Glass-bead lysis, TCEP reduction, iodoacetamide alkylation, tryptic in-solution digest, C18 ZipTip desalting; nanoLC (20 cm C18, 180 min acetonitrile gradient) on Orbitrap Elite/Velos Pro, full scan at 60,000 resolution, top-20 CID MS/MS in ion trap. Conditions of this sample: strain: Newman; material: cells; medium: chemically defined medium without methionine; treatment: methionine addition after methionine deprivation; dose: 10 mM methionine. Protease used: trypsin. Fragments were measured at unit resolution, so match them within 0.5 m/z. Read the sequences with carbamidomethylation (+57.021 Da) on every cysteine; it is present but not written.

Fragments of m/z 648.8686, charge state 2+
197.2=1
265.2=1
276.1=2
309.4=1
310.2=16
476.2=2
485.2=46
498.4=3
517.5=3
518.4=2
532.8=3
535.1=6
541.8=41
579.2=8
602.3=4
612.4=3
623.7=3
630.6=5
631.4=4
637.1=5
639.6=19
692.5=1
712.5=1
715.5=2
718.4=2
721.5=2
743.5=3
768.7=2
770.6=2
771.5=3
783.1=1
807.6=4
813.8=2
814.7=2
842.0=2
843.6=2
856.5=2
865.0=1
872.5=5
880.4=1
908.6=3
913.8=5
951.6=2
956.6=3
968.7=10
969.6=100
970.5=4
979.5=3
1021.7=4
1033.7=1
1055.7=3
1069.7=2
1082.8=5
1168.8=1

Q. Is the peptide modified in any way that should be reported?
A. Yes. Mods: a heavy SILAC label on K11.

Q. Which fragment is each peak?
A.
771.5 y6
872.5 y7 +T
969.6 y8 +P
485.2 y8^2+
1082.8 y9 +I
541.8 y9^2+
979.5 b9
310.2 b3-H2O
498.4 a5
639.6 parent-H2O^2+
970.5 y8 iso1

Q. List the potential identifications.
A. LTIPTEPNLYK(+8.01)
Reliability: 0.99
Other possibilities: n/a

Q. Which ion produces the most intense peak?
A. The ion y8 accounts for m/z 969.6: the last 8 residues (PTEPNLYK), charge 1+.

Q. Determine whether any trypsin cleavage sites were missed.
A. Missed sites: 0.